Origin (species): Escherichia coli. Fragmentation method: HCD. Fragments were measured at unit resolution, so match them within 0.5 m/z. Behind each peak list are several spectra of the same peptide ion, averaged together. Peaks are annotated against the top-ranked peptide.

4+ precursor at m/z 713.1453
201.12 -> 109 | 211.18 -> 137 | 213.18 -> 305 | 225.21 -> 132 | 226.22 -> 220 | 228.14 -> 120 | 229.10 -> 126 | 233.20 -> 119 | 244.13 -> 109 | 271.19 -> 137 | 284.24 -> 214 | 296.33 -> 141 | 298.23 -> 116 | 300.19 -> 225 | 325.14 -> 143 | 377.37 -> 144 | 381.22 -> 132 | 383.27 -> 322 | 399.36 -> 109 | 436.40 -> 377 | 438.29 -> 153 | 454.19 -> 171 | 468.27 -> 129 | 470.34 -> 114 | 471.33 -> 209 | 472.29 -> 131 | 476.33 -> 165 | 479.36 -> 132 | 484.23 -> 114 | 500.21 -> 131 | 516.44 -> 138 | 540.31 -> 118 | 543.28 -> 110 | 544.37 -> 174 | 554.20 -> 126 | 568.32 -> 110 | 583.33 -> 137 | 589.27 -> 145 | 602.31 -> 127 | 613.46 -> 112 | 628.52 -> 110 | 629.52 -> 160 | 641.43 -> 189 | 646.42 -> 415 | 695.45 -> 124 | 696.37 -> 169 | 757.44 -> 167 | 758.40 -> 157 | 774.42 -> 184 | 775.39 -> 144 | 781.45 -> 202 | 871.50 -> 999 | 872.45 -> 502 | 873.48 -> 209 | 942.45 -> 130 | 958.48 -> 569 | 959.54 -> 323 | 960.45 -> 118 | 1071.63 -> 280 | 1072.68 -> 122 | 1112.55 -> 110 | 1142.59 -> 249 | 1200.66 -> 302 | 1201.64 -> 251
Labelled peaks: 213.18: b2; 284.24: b3; 377.37: y3; 381.22: b4; 436.40: y8++; 476.33: y4; 544.37: b5; 589.27: y5; 641.43: b6; 646.42: y6; 757.44: y7-NH3; 774.42: y7; 781.45: b16-H2O++; 871.50: y8; 872.45: y8 13C; 958.48: y9; 959.54: y9 13C; 1071.63: y10; 1072.68: y10 13C; 1142.59: y11
Proposed sequence: VIAPYPLSTPVADIAAQALSPQGIVAMR [near certain]
Modifications: none
Intensity explained: 47%
Backbone bonds with an ion: 14 of 27
Taxon: Escherichia coli
Order not shown by the fragments: V1-I2, L7-Q17, A26-R28